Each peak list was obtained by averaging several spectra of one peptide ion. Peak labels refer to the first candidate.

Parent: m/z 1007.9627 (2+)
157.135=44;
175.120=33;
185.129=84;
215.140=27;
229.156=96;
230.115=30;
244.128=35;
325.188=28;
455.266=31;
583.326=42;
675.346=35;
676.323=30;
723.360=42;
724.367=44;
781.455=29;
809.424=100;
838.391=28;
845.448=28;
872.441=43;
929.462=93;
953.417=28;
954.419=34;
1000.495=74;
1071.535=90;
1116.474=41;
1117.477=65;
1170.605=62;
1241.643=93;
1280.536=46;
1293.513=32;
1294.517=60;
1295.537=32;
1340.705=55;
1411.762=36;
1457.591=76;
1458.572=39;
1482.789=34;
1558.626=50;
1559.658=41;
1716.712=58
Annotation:
* 175.12 = y1
* 723.36 = y5
* 838.39 = y6
* 953.42 = y7
* 1116.47 = y8
* 1295.54 = y9
* 1559.66 = y11
* 185.13 = b2
* 157.14 = a2
* 954.42 = y7 iso1
Candidate: IALGTTYY[+15.9949]YDDNWTFR
Probability correct: 0.99
PTMs: oxidation on Y8 | Protein match: Long-chain fatty acid transport protein (fadL, P10384) | Position in protein: 352-367 | Order not shown by the fragments: I1-A2, L3-T5, T6-Y7, N12-F15

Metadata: The sample was prepared from Escherichia coli. Ions fragmented via HCD.